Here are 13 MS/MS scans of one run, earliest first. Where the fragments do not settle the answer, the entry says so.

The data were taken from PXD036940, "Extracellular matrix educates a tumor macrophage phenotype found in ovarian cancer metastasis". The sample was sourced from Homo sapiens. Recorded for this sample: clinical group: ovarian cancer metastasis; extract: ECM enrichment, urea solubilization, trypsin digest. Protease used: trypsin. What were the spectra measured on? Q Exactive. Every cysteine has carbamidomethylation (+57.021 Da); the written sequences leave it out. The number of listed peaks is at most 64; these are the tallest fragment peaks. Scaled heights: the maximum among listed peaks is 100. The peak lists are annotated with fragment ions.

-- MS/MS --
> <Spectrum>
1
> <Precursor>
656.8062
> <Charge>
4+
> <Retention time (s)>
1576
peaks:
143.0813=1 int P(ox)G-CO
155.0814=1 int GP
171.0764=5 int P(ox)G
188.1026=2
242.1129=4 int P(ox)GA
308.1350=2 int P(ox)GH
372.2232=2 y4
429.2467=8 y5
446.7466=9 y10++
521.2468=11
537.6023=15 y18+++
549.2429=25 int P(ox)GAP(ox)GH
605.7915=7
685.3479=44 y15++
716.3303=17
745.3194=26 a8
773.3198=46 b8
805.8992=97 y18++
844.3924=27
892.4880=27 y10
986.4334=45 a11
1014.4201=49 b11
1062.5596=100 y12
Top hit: GDRGENGSP(ox)GAP(ox)GAP(ox)GHP(ox)GPP(ox)GPVGPAGK (prob. 0.35)

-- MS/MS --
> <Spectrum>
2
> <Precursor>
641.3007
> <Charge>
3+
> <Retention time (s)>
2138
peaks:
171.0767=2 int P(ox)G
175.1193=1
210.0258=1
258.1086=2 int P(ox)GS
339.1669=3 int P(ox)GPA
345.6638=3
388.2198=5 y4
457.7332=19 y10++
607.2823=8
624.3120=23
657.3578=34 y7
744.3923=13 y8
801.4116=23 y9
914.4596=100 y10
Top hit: DGPP(ox)GPAGNTGAP(ox)GSP(ox)GVSGPK (prob. 0.35)

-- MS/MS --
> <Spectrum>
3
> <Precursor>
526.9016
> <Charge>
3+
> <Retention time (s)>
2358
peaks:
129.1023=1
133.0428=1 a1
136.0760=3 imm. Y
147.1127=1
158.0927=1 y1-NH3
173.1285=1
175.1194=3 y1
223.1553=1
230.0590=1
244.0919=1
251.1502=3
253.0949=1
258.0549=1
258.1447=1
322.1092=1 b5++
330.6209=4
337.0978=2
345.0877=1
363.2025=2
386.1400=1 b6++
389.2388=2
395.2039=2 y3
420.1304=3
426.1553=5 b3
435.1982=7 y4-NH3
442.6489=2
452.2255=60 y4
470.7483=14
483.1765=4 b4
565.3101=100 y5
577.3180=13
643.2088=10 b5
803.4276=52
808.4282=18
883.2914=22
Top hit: CQHGCQNQLGGYR as its M+1 isotope (prob. 0.85)
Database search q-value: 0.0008; Taxon: Homo sapiens

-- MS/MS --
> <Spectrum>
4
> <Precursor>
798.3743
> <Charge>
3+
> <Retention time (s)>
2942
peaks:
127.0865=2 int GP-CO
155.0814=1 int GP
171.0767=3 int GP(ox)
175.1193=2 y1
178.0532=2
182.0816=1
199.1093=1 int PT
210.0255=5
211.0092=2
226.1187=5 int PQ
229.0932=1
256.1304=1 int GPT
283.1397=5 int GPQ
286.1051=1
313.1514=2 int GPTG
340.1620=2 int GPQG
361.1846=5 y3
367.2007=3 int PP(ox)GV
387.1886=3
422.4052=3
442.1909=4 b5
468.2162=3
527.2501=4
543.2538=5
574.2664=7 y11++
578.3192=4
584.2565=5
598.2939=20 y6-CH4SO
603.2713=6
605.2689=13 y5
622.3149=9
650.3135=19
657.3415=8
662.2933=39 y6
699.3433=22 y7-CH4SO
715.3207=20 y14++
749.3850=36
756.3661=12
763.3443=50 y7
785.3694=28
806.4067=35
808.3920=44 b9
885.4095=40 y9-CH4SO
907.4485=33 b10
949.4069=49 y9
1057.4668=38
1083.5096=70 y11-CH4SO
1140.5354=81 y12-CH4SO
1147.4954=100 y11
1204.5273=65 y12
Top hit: TGP(ox)P(ox)GPP(ox)GVVGPQGPTGETGPM(ox)GER (prob. 0.25); else TGP(ox)P(ox)GPP(ox)GVVGPQGPTGETGP(ox)MGER (prob. 0.15); else TGPP(ox)GP(ox)P(ox)GVVGPQGPTGETGPM(ox)GER (prob. 0.15); else TGPP(ox)GP(ox)P(ox)GVVGPQGPTGETGP(ox)MGER (prob. 0.10)
The peaks do not settle the modification site.

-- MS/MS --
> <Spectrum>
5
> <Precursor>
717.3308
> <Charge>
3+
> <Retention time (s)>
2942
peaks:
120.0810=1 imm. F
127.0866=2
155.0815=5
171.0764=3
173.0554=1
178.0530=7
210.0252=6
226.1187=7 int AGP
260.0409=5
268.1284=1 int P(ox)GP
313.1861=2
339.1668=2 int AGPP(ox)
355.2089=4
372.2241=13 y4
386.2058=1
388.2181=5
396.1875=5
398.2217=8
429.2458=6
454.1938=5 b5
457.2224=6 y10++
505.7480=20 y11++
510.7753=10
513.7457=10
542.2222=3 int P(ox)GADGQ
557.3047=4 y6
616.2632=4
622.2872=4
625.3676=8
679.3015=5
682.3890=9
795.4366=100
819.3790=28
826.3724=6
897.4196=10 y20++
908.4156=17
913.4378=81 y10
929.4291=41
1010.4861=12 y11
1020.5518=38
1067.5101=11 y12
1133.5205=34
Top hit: GEP(ox)GPP(ox)GP(ox)AGFAGPP(ox)GADGQPGAK (prob. 0.30)

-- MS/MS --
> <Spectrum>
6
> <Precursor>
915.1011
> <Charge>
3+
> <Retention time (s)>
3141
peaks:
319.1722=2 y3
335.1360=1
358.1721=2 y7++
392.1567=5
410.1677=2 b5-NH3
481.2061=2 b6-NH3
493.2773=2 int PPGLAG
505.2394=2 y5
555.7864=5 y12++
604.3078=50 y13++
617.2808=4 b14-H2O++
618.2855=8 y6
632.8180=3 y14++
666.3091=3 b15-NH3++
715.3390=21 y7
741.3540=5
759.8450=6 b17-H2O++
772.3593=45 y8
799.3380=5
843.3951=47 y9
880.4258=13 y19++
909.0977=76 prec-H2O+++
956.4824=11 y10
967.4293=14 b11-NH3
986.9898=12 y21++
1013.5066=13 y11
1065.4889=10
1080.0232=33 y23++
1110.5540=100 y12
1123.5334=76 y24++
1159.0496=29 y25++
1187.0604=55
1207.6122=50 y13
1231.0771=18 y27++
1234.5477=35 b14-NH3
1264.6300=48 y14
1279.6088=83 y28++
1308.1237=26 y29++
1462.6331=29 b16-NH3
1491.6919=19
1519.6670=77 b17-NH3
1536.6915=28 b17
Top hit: QGPSGASGERGPP(ox)GPMGPPGLAGPP(ox)GESGR (prob. 0.70)

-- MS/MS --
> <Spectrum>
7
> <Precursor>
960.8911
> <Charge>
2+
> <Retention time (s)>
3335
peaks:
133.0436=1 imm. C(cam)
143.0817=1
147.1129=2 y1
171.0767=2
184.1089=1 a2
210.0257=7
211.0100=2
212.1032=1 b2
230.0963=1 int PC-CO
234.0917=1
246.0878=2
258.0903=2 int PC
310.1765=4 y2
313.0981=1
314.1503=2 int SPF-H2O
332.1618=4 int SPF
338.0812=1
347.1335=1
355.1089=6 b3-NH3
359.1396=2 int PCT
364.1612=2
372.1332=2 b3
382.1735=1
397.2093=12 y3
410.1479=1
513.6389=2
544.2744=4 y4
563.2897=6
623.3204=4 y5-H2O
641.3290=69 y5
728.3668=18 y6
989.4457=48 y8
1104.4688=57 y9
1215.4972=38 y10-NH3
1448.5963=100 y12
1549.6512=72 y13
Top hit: NPCTSEQN(deam)CTSPFSYK (prob. 0.99)
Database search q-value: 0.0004; Taxon: Homo sapiens

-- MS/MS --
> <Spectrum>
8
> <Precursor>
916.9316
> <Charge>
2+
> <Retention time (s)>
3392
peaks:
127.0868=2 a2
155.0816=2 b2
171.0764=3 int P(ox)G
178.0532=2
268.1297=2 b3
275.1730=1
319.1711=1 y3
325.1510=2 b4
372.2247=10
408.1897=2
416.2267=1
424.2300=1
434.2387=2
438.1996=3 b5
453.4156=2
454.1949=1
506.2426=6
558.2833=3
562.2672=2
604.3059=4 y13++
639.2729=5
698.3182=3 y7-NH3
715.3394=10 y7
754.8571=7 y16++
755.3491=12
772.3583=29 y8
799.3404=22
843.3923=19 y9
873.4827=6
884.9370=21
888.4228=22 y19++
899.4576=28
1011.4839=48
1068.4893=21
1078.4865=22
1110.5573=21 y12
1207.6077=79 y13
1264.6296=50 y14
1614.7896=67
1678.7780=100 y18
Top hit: GPP(ox)GP(ox)MGPPGLAGPP(ox)GESGR (prob. 0.55); else GPP(ox)GPM(ox)GPPGLAGPP(ox)GESGR (prob. 0.15)
The peaks do not settle the modification site.

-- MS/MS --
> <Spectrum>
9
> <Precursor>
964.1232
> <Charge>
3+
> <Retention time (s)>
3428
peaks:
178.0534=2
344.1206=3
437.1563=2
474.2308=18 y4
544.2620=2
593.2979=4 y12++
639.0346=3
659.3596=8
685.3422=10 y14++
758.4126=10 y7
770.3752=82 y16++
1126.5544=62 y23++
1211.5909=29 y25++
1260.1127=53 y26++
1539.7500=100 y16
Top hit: GEQGPP(ox)GPP(ox)GFQGLP(ox)GPSGP(ox)AGEVGKP(ox)GER (prob. 0.35)

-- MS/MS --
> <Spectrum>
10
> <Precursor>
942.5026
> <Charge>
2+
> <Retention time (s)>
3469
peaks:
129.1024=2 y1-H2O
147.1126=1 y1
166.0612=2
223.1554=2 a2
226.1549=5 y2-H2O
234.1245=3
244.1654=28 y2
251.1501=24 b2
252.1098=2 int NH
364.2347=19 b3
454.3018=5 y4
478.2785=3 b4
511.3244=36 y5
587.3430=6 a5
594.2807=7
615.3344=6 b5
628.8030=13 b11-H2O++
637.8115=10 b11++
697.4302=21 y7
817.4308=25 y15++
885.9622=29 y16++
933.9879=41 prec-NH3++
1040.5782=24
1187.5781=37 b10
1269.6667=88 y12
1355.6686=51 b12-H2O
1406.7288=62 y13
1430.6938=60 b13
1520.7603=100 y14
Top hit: LHINHN(deam)NLTESVGPLPK (prob. 0.65); else LHINHNN(deam)LTESVGPLPK (prob. 0.30)
The peaks do not settle the modification site.
Taxon: Homo sapiens

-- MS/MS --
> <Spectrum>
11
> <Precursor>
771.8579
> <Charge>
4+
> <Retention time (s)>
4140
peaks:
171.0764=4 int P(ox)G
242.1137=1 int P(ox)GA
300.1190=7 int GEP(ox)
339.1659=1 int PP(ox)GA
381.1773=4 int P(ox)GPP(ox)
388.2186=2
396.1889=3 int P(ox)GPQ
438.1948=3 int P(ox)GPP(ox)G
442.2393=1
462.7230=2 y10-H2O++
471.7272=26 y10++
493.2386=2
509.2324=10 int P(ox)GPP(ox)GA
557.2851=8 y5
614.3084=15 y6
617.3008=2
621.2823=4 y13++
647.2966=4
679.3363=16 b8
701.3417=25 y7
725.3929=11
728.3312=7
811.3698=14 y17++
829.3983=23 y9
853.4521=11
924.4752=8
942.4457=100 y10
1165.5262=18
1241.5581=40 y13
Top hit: GLP(ox)GPP(ox)GAP(ox)GPQGFQGPPGEP(ox)GEP(ox)GASGPMGPR (prob. 0.35)

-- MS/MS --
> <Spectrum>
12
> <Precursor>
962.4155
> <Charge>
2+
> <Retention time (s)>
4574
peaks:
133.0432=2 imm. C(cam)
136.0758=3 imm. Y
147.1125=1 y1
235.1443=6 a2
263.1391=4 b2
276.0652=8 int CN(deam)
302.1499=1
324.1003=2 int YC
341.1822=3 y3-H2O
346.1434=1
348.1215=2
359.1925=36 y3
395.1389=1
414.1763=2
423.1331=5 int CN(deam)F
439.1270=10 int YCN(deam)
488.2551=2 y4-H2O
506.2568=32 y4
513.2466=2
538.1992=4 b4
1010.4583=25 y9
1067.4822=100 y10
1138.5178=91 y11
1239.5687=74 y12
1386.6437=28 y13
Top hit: VYCN(deam)FTAGGSTCVFPDK (prob. 0.90)
Taxon: Homo sapiens

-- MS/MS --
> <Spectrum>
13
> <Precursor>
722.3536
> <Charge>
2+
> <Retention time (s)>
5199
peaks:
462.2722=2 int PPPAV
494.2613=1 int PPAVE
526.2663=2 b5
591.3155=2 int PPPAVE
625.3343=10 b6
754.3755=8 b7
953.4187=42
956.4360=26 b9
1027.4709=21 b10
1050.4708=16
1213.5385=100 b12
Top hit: YPPPAVESDAADIV (prob. 0.90)
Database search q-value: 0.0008; Taxon: Homo sapiens